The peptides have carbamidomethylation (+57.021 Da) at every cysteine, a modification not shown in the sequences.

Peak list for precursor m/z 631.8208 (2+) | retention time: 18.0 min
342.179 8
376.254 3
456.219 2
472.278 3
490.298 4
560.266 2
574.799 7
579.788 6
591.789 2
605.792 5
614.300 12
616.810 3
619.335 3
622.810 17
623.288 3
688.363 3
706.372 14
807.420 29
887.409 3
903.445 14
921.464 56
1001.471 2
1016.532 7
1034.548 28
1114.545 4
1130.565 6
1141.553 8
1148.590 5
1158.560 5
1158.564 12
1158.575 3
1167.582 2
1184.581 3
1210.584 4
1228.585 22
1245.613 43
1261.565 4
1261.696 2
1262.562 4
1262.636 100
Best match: NNLNTSENTKK
Assignment confidence: near certain
Formula: C50H87N17O21 | Precursor error: +0.6 ppm | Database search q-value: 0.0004 | Protein match: T9SS C-terminal target domain-containing protein (D1632_09290, A0A3M7LDS2) | Protein positions: 453-463 | Species: Chryseobacterium nematophagum | Observed mass: 1261.627 Da | Order not fixed by the main ion series: T9-K11
Fragment assignments:
p 1262.636
y8 921.464
y7 807.420
y9 1034.548
p-18^2 622.810
y6 706.372
y8-18 903.445
b3 342.179
y10^2 574.799
y9-18 1016.532
y10 1148.590
y4 490.298
y3 376.254
y5 619.335
y6-18 688.363
b4 456.219

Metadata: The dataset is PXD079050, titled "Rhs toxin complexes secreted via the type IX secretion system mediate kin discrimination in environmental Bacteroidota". Species: Chryseobacterium nematophagum. The sample: material: culture supernatant (secreted proteins); genotype: wild type; time: overnight culture; extract: TCA precipitation. Proteolytic enzyme: trypsin. Instrument: timsTOF HT.